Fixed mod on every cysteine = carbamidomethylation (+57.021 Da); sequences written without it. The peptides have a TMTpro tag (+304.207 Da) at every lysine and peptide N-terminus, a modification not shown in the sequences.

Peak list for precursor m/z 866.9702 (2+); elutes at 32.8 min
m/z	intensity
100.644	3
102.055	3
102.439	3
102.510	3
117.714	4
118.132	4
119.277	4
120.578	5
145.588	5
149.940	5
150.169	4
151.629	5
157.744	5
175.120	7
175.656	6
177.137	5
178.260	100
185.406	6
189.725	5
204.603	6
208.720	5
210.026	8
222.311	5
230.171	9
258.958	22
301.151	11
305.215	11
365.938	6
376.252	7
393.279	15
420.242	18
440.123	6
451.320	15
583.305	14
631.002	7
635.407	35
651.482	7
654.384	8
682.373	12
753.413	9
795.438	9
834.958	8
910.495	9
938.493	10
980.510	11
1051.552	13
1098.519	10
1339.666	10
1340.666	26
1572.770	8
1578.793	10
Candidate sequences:
#1 DYVAGGACPSK: highly likely, 90%
Calculated mass: 1731.9111 Da
Bonds covered: 7 of 10
Protein: Retinol dehydrogenase 13 (Rdh13, Q8CEE7)
Protein positions: 23-33
Neutral mass: 1731.926 Da
Residues the ladder does not order: G5-A7, P9-S10
Fragment ions:
y1+	451.320
y3+	635.407
y4+	795.438
y7+	980.510
y8+	1051.552
b1+	420.242
b2+	583.305
b3+	682.373
b4+	753.413
b7+	938.493
b8+	1098.519
a3+	654.384
a7+	910.495
intact tag	305.215

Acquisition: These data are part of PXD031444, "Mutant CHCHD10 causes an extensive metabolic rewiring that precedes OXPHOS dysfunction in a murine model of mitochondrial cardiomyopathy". The origin of the sample is Mus musculus. The sample: material: heart. The enzyme used for digestion was trypsin. Fragmentation by HCD; spectra measured on Orbitrap Fusion Lumos.